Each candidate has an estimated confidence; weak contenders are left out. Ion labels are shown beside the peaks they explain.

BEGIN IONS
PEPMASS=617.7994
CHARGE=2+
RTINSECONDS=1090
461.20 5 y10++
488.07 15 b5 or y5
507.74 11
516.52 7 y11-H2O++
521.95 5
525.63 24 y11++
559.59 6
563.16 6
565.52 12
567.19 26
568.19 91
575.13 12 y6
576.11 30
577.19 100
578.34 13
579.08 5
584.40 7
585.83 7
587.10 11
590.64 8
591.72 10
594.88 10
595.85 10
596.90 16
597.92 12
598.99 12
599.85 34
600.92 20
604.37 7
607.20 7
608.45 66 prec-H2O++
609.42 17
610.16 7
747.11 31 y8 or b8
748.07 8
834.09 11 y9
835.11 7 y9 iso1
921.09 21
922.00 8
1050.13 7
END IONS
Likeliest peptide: LAESSGDSGANVK 99%
Modifications: none | Chemical formula: C49H83N15O22 | Theoretical neutral mass: 1233.5837 Da | Precursor error: +0.4 ppm | Measured neutral mass: 1233.584 Da | Order not fixed by the main ion series: L1-A2, S5-D7, S8-K13

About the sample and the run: The digest was prepared with trypsin. Fragmentation: CID. Fragment tolerance: 0.5 m/z.